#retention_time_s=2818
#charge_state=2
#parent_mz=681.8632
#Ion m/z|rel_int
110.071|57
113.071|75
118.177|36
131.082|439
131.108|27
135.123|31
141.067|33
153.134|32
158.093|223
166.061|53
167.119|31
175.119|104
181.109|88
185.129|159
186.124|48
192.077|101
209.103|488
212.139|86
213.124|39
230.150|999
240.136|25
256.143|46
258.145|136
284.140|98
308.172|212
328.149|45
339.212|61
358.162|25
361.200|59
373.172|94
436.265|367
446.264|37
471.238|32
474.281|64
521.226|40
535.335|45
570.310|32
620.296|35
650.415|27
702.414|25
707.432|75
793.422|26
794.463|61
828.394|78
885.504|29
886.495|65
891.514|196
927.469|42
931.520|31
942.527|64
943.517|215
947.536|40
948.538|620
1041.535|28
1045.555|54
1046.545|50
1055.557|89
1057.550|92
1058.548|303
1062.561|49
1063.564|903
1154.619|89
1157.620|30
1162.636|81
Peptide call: AHVYVEEVPWK[+6.0201]
ID confidence: very high, 99%
Formula: C59[13C]6H93N15O17
Monoisotopic mass: 1361.7075 Da
Explained intensity: 23%
Backbone bonds with an ion: 8 of 10
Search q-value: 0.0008
Source protein: Uricase (Uox, P25688)
Protein positions: 108-118
Observed mass: 1361.712 Da
Residues the ladder does not order: A1-H2
Labelled peaks:
  209.103 b2
  436.265 y3
  308.172 b3
  1055.557 y8
  1154.619 y9
  181.109 a2
  828.394 b7
  339.212 y2
  110.071 H immonium
  535.335 y4
  927.469 b8
  521.226 int(YVEE)
  153.134 y1
  471.238 b4
  570.310 b5
  135.123 y1-H2O
  793.422 y6
  358.162 int(VEE)

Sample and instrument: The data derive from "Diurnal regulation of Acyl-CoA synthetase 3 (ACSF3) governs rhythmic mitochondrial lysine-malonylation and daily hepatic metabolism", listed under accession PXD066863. The sample was taken from Mus musculus. Conditions of this sample: material: liver; genotype: Acsf3 knockdown (sh-Acsf3); time: 21 hour; extract: anti-malonyl-lysine antibody enrichment; spike-in: heavy SILAC liver reference mix. Proteins were proteolysed with trypsin. Note that the data were acquired on Orbitrap Exploris 480 with HCD fragmentation.